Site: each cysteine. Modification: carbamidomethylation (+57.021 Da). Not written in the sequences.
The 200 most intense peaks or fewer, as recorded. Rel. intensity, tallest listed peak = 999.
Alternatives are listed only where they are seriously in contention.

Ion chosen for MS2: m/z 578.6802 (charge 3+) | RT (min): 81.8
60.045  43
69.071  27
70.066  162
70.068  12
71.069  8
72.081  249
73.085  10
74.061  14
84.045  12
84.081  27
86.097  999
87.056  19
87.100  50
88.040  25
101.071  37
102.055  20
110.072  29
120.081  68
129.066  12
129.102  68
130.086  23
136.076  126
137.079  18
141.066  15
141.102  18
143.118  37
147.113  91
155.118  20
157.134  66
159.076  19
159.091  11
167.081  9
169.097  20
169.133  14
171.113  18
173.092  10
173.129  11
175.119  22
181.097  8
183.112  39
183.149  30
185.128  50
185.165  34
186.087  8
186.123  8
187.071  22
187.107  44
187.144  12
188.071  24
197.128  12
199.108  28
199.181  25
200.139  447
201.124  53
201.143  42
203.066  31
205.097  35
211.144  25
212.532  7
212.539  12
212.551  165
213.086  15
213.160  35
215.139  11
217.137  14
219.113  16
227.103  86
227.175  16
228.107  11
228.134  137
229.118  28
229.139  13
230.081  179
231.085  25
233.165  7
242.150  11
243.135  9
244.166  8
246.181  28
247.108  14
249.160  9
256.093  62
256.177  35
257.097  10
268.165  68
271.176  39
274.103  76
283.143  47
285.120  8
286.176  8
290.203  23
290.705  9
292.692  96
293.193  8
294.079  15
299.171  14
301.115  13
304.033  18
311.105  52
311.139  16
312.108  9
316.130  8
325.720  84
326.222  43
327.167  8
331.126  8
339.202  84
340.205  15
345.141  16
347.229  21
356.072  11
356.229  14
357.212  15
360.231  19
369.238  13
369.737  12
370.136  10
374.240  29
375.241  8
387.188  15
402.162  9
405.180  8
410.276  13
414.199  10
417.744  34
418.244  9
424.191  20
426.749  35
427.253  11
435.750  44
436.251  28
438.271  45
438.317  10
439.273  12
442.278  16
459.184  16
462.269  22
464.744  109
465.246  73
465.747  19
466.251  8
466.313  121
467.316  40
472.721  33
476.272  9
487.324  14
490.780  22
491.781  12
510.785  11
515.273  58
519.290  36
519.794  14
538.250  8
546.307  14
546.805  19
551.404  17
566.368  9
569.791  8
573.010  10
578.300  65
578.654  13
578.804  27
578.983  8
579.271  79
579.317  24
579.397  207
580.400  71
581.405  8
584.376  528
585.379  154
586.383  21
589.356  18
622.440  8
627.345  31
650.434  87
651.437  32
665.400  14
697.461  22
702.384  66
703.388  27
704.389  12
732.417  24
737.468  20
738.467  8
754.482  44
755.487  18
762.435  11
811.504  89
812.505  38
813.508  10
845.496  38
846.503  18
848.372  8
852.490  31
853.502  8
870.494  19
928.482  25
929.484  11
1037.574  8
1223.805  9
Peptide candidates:
1. RVPIIASDAGGIPLQVK (0.99)
PTMs: none | Monoisotopic mass: 1733.0200 Da | Bond coverage: 14 of 16 | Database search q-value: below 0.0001 | Source protein: Trehalose synthase (CNAG_03113, J9VPC4) | Position in protein: 573-589 | Taxon: Cryptococcus neoformans | Order taken from the database: R1-V2, P3-I4
Annotated peaks: 147.113 y1; 74.061 y1²⁺; 246.181 y2; 374.240 y3; 487.324 y4; 244.166 y4²⁺; 584.376 y5; 292.692 y5²⁺; 697.461 y6; 754.482 y7; 811.504 y8; 256.177 b2; 466.313 b4; 290.203 b5²⁺; 650.434 b6; 325.720 b6²⁺; 737.468 b7; 369.238 b7²⁺; 852.490 b8; 426.749 b8²⁺; 462.269 b9²⁺; 490.780 b10²⁺; 1037.574 b11; 519.290 b11²⁺; 129.102 y1-H2O; 130.086 y1-NH3; 356.229 y3-H2O; 357.212 y3-NH3; 120.081 b2-NH3²⁺; 360.231 b7-H2O²⁺; 417.744 b8-H2O²⁺; 438.317 a4; 622.440 a6; 573.010 precursor-NH3³⁺; 129.066 internal AG; 141.066 internal AS-H2O; 143.118 internal GI-CO; 157.134 internal IA-CO; 159.076 internal AS; 169.133 internal VP-CO; 171.113 internal GI; 183.149 internal PI-CO; 185.128 internal IA; 186.087 internal AGG; 187.071 internal DA; 197.128 internal VP; 199.181 internal II-CO; 200.139 internal QV-CO; 203.066 internal SD; 211.144 internal PI; 227.175 internal II; 228.134 internal QV; 242.150 internal LQ; 256.093 internal ASD-H2O; 268.165 internal GIP; 274.103 internal ASD; 299.171 internal AGGI; 301.115 internal DAGG; 331.126 internal SDAG; 339.202 internal PLQ; 345.141 internal ASDA; 387.188 internal IASD; 438.271 internal PLQV; 60.045 Imm-S; 70.066 Imm-P; 72.081 Imm-V; 84.045 Imm-Q-NH3; 84.081 Imm-K-NH3; 86.097 Imm-L/I; 88.040 Imm-D; 101.071 Imm-Q; 71.069 Imm-P isotope; 73.085 Imm-V isotope; 87.100 Imm-L/I isotope; 201.143 internal QV-CO isotope; 229.139 internal QV isotope; 257.097 internal ASD-H2O isotope; 290.705 b5²⁺ isotope; 293.193 y5²⁺ isotope; 326.222 b6²⁺ isotope; 340.205 internal PLQ isotope; 369.737 b7²⁺ isotope; 375.241 y3 isotope; 418.244 b8-H2O²⁺ isotope; 427.253 b8²⁺ isotope; 439.273 internal PLQV isotope; 467.316 b4 isotope; 519.794 b11²⁺ isotope; 585.379 y5 isotope; 586.383 y5 2nd isotope; 651.437 b6 isotope; 738.467 b7 isotope; 755.487 y7 isotope; 812.505 y8 isotope; 813.508 y8 2nd isotope

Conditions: The sample under study is from Cryptococcus neoformans VNI. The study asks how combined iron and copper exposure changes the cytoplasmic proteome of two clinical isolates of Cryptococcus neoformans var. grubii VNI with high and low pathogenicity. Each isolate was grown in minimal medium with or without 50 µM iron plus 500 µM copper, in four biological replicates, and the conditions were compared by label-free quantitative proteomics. Sample details: strain: clinical isolate 2807 (VNI); material: cytoplasmic protein extract of yeast cells; medium: minimal medium. Digestion was done with trypsin. Spectra from Q Exactive HF.